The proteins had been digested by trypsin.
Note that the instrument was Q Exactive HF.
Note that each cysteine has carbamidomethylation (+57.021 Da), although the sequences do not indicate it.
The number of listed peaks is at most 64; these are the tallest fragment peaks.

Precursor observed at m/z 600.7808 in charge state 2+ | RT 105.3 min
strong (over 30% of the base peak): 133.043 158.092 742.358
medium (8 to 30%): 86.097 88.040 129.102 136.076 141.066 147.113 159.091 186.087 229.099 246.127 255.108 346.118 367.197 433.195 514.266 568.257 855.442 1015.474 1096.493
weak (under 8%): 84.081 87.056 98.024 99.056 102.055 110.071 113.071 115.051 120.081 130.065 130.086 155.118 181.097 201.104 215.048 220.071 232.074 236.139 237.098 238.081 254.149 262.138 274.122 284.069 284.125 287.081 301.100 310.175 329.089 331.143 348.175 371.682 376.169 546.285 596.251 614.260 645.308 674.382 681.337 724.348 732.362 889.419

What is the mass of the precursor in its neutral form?
1199.547 Da. Working: subtract the proton mass 1.00728 from the m/z, then multiply by 2.

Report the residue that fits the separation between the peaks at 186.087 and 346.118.
The peaks are 160.031 apart, matching cysteine (C) with carbamidomethylation with residue mass 160.031.

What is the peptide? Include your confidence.
NACLPMFGYK (prob. 99%)

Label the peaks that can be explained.
84.081: imm K-NH3; 86.097: imm L/I; 87.056: a1; 120.081: imm F; 129.102: y1-H2O; 130.086: y1-NH3; 133.043: imm C(cam); 136.076: imm Y; 147.113: y1; 158.092: a2; 186.087: b2; 201.104: int PM-CO; 229.099: int PM; 232.074: int AC; 246.127: int CL-CO; 274.122: int CL; 310.175: y2; 329.089: b3-NH3; 346.118: b3; 367.197: y3; 371.682: y6^2+; 376.169: int PMF; 514.266: y4; 596.251: int PMFGY; 645.308: y5; 742.358: y6; 855.442: y7; 1015.474: y8